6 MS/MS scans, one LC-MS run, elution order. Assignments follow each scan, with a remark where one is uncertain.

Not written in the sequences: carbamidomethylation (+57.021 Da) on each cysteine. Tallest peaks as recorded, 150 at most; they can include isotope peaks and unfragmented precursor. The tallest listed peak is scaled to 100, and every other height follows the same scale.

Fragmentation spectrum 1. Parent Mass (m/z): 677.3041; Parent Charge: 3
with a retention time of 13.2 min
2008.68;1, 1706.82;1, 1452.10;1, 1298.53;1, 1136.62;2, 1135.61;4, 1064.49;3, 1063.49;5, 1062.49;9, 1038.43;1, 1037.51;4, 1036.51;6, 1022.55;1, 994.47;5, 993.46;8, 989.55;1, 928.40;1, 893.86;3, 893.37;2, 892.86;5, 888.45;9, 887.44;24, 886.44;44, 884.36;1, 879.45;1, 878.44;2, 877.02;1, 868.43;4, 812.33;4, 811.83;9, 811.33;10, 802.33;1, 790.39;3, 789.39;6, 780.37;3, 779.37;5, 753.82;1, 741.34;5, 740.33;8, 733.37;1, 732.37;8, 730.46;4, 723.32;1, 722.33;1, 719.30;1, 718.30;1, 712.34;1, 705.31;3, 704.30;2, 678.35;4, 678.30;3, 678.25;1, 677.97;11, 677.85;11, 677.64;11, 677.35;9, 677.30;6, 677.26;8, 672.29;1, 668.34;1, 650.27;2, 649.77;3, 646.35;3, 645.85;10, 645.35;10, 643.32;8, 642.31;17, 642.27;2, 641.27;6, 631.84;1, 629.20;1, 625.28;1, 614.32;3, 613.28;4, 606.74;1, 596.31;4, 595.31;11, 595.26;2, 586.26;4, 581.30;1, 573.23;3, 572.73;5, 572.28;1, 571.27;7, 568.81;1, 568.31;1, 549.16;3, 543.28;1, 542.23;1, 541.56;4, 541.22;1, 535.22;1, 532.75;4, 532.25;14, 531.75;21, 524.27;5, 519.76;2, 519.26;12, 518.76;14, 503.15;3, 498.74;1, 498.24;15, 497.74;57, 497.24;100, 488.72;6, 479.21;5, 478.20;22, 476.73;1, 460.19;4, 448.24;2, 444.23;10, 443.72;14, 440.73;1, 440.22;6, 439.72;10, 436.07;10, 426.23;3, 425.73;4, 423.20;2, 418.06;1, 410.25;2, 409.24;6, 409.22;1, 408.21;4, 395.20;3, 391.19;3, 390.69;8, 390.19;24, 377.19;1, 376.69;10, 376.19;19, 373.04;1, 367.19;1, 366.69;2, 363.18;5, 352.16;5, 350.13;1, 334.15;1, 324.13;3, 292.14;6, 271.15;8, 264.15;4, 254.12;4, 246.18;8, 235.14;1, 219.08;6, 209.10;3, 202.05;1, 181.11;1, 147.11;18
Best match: unknown

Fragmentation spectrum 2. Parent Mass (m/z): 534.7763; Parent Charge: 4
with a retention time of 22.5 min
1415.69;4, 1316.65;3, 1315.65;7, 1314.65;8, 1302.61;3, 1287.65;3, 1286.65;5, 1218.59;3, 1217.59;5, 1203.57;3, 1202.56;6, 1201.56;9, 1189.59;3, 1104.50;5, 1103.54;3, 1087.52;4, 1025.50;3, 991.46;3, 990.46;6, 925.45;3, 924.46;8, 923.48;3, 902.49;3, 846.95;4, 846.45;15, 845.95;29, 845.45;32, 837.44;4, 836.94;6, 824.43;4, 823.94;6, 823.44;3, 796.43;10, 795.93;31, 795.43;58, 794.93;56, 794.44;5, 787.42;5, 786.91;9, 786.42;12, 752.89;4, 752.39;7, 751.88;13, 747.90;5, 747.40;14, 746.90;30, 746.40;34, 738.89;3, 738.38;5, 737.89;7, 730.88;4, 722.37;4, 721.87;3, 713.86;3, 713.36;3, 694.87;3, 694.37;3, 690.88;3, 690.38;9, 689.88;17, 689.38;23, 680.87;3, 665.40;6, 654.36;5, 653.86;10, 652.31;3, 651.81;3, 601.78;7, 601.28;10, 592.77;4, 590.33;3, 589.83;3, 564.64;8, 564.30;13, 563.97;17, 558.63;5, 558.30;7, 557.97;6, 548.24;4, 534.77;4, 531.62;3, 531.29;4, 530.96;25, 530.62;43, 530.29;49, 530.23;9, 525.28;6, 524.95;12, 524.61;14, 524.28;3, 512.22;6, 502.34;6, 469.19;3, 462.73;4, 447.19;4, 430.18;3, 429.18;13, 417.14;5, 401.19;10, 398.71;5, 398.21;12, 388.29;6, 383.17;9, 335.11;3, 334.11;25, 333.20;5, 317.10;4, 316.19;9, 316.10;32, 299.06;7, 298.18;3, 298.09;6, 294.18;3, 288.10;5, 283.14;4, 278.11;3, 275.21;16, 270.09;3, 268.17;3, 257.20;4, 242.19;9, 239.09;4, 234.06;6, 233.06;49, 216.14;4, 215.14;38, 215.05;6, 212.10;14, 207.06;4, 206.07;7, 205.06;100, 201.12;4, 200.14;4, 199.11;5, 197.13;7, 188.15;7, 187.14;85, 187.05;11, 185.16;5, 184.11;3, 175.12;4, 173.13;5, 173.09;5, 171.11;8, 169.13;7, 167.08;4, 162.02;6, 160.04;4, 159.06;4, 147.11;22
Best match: unknown

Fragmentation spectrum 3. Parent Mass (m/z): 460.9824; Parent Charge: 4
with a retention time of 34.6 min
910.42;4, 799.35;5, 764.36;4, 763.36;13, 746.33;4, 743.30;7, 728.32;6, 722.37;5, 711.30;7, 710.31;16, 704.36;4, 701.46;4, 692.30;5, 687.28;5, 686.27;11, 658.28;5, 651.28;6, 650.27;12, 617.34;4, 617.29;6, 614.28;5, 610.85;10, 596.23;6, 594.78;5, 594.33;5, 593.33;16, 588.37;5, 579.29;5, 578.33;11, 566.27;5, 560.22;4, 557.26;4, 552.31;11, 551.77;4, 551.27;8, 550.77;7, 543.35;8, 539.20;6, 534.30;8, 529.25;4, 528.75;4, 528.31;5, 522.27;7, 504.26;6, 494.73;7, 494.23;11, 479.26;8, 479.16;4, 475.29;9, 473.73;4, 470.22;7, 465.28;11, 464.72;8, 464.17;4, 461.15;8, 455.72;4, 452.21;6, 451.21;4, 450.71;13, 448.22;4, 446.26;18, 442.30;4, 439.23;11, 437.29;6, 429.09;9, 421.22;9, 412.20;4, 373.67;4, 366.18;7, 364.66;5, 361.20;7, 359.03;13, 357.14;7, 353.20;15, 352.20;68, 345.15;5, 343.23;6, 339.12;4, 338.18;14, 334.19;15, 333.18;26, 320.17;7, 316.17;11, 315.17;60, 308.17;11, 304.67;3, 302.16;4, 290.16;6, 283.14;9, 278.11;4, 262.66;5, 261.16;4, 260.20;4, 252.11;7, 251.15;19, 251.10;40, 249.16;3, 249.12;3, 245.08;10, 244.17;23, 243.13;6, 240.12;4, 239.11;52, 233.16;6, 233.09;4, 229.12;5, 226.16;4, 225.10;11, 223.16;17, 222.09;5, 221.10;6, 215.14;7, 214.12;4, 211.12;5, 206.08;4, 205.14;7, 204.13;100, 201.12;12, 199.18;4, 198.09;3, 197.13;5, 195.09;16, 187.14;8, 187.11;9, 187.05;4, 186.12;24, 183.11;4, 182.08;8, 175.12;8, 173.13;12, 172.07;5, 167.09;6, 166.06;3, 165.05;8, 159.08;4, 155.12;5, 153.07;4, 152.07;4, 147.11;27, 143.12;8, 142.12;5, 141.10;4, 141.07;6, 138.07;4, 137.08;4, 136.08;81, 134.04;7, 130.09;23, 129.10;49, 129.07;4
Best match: no peptide assigned

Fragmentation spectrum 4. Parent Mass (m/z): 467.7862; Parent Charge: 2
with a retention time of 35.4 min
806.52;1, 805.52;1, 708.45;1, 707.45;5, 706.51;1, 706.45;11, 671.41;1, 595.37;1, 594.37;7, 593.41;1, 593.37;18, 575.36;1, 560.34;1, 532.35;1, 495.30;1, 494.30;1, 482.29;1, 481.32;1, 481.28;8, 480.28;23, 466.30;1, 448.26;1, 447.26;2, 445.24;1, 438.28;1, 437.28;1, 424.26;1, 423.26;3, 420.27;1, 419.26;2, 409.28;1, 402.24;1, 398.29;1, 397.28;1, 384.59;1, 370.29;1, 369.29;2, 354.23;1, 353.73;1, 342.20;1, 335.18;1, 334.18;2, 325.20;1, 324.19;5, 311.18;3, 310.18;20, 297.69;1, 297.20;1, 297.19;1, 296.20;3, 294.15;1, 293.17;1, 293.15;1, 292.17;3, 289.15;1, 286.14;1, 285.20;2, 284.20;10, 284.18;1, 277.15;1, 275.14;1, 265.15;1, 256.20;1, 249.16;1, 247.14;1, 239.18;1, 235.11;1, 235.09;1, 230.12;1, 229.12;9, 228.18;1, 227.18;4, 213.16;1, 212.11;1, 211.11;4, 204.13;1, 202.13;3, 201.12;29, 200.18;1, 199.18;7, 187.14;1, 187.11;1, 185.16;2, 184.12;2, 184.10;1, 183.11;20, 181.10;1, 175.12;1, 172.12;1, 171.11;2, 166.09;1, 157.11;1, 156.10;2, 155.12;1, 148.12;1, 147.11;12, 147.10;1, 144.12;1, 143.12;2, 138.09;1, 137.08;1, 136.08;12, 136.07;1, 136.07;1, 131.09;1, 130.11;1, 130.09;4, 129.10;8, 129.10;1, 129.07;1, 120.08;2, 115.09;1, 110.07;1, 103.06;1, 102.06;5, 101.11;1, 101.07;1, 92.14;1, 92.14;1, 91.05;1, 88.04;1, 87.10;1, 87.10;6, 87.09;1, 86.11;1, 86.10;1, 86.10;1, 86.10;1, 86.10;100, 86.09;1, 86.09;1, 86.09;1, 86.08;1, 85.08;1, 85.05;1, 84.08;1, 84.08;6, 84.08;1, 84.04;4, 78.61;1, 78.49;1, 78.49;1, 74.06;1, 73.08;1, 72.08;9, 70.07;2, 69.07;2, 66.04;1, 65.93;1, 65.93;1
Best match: unassigned

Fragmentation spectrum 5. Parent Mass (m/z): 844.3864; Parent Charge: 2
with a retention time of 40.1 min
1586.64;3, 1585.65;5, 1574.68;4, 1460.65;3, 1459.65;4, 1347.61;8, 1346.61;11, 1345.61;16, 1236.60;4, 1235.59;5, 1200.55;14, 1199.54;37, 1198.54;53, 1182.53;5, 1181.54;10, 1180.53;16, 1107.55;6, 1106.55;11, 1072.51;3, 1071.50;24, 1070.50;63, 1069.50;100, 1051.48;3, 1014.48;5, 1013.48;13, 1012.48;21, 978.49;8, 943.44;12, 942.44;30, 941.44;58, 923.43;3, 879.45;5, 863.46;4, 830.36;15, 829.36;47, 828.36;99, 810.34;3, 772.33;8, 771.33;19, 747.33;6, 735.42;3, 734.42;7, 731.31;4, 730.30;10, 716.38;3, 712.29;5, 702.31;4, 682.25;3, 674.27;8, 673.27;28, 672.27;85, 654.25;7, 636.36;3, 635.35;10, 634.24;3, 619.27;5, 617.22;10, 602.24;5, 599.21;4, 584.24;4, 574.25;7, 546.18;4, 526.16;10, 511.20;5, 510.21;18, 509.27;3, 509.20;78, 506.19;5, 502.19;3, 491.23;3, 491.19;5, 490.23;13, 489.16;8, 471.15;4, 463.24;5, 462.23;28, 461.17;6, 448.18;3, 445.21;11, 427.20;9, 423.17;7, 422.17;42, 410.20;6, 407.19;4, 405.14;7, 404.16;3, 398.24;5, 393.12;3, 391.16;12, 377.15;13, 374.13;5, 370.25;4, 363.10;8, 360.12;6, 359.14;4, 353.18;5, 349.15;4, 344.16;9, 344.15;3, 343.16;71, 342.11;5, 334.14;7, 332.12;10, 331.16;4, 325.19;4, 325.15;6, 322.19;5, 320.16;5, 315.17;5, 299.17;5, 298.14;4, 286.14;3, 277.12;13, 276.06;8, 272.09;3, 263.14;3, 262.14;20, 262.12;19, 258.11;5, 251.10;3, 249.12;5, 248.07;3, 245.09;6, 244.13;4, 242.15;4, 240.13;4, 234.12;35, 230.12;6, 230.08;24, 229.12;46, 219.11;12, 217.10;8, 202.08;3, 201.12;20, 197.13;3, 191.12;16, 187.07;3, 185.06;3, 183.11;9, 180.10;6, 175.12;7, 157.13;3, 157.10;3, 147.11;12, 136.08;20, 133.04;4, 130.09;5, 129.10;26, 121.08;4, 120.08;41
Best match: unassigned
Several fragments fit a peptide of similar m/z: EKDVPHSIYEVEGADEVAIEFR/3 at m/z 844.75, with y1 175.12, y2 322.19, y5 635.35, y6 734.42, y7 863.46, y8 978.49, y10 1106.55, y11 1235.59

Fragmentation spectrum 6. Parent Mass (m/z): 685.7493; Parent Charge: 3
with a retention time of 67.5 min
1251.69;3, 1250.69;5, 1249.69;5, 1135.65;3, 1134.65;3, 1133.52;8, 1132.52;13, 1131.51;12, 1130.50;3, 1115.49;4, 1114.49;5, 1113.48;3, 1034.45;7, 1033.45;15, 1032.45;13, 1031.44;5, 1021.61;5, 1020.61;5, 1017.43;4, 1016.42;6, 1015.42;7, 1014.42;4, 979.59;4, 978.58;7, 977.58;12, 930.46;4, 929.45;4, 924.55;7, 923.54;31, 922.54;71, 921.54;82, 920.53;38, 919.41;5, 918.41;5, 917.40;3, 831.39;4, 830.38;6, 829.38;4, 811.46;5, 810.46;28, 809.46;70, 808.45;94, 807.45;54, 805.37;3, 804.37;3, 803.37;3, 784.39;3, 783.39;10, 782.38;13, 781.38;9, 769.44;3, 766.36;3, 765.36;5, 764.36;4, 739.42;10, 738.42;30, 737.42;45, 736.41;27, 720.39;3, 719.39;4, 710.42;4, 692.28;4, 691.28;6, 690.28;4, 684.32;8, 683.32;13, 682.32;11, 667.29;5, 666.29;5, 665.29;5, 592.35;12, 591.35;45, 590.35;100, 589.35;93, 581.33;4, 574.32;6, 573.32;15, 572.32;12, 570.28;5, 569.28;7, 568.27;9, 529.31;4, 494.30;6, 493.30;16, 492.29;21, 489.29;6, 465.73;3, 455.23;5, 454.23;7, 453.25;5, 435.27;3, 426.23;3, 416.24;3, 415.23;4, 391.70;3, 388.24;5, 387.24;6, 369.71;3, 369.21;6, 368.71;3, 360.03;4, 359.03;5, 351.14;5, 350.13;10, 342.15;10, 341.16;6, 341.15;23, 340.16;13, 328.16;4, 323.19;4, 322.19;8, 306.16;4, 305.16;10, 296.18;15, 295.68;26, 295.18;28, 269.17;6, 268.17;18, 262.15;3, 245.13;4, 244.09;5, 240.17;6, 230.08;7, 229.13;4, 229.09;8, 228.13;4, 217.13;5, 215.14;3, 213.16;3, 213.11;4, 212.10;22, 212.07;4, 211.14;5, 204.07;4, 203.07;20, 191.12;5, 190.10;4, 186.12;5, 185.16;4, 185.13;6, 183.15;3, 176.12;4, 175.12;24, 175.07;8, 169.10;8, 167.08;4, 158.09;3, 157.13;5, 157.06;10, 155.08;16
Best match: none found

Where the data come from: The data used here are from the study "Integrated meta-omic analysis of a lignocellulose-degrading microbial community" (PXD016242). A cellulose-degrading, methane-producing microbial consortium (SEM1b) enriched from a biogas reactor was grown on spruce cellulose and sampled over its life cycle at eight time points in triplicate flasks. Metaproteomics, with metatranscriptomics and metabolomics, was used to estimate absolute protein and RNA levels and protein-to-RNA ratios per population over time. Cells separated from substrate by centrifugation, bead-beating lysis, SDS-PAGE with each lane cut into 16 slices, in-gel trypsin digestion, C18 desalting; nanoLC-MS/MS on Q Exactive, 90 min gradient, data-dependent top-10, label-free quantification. The sample: organism: SEM1b microbial consortium (Ruminiclostridium thermocellum, Coprothermobacter proteolyticus, Methanothermobacter thermautotrophicus and others); material: cells from culture; medium: spruce cellulose medium; time: 23 h. Proteins were cut into peptides with trypsin. Acquired on Q Exactive with HCD.